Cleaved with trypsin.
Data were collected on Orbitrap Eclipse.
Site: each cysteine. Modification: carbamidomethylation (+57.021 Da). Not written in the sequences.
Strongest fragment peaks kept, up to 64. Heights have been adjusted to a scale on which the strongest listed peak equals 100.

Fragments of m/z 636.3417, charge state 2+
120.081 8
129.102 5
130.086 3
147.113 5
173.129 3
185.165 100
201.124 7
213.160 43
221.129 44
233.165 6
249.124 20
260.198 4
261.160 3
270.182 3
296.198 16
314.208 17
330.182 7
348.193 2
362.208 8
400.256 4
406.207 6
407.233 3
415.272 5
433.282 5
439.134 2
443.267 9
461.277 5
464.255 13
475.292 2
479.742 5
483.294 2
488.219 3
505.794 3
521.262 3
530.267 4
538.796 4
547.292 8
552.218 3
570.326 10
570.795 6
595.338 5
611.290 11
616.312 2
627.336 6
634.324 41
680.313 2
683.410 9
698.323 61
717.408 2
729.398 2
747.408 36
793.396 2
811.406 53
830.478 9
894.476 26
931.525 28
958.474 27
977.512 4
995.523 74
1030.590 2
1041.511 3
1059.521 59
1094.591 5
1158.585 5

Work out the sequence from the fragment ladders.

The neutral mass calculated from the precursor m/z 636.3417 and charge 2+ is 1270.669 Da.

y ladder, read from the C-terminal end, beginning with water plus a proton (19.018):
y1 147.113: +128.095 = K
y2 260.198: +113.085 = L/I
y3 407.233: +147.035 = M(+15.99)
y4 464.255: +57.022 = G
y5 611.290: +147.035 = M(+15.99)
y6 698.323: +87.033 = S
y7 811.406: +113.083 = L/I
y8 958.474: +147.068 = F
y9 1059.521: +101.047 = T
y10 1158.585: +99.064 = V
From the final y ion to the whole peptide (MH+): 113.09 = L/I

The b ladder begins at 1.007 (a proton) and is read from the N-terminus:
b2 213.160: +212.153 = a mass that would fit L/I + V
b3 314.208: +101.048 = T
b4 461.277: +147.069 = F

It matches IVTFLSM[Oxidation]GM[Oxidation]LK, which is 1270.667 Da by calculation. These steps cannot tell L from I.

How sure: 0.99
Peak assignments:
120.08  imm(F)
129.10  y1-H2O
130.09  y1-NH3
147.11  y1
173.13  int(VT-CO)
185.17  a2
201.12  int(VT)
213.16  b2
221.13  int(TF-CO)
233.17  int(FL-CO)
249.12  int(TF)
260.20  y2
261.16  int(FL)
296.20  b3-H2O
314.21  b3
330.18  int(VTF-H2O)
348.19  int(VTF)
362.21  int(TFL)
400.26  y4-CH4SO
406.21  y7(2+)
407.23  y3
433.28  a4
439.13  int(SM[Oxidation]GM[Oxidation])
443.27  b4-H2O
461.28  b4
464.26  y4
479.74  y8(2+)
521.26  y9-H2O(2+)
530.27  y9(2+)
547.29  y5-CH4SO
570.80  y10-H2O(2+)
611.29  y5
627.34  precursor-H2O(2+)
634.32  y6-CH4SO
680.31  y6-H2O
698.32  y6
747.41  y7-CH4SO
793.40  y7-H2O
811.41  y7
894.48  y8-CH4SO
958.47  y8
995.52  y9-CH4SO
1041.51  y9-H2O
1059.52  y9
1094.59  y10-CH4SO
1158.59  y10